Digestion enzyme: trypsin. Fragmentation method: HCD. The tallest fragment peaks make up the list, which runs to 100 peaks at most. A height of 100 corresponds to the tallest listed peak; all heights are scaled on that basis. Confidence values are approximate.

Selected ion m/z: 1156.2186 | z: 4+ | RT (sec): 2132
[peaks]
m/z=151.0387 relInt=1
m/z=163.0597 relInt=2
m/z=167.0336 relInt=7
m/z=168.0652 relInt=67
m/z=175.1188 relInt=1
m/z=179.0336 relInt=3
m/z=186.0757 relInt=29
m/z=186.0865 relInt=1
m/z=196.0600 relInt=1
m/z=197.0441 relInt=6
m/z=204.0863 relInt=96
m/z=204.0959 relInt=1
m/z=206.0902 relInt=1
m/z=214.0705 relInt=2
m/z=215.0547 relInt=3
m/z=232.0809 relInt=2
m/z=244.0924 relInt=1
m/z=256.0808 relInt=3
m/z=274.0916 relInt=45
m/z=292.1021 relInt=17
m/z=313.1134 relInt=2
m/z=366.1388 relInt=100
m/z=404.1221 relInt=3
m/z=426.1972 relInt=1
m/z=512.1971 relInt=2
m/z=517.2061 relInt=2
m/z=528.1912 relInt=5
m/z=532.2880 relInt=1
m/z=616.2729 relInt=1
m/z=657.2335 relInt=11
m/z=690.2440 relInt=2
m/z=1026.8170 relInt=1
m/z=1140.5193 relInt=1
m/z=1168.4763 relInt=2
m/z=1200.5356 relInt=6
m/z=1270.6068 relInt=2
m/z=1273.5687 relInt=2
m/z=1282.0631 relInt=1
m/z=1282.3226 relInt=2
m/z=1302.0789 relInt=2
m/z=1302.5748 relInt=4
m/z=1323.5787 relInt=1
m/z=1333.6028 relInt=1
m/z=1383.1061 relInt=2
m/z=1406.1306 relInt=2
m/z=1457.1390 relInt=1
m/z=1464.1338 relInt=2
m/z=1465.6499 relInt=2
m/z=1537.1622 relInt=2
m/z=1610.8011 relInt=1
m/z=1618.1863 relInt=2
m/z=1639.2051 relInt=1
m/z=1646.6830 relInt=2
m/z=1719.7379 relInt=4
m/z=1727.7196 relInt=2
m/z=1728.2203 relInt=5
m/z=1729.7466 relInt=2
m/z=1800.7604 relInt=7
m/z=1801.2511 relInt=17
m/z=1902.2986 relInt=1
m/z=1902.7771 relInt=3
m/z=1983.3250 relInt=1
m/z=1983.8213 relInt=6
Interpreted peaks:
- 532.2880: y4
- 244.0924: b2
- 404.1221: b3
- 517.2061: b4
- 616.2729: b5
- 168.0652: ox HexNAc-2H2O
- 186.0757: ox HexNAc-H2O
- 204.0863: ox HexNAc
- 274.0916: ox NeuAc-H2O
- 292.1021: ox NeuAc
- 366.1388: ox HexHexNAc
- 512.1971: ox HexHexNAcFuc
- 528.1912: ox Hex2HexNAc
- 657.2335: ox HexHexNAcNeuAc
- 1200.5356: Y1^2
- 1273.5687: Y1+Fuc^2
- 1302.0789: Y2^2
- 1383.1061: Y3^2
- 1464.1338: Y4^2
- 1302.5748: Y2^2 isotope
Likeliest peptide: DQC(+57.02)IVDDITYNVN(+2424.87)DTFHK
P(correct): 0.90
Competing matches: none found
Modifications: carbamidomethylation on C3 and an N-glycan of composition HexNAc5Hex6Fuc1NeuAc1 on N13; Elemental formula: C187H293N31O101S; Mass error: -0.3 ppm; Share of listed intensity explained: 78%; Bond coverage: 5 of 17; Observed mass: 4620.845 Da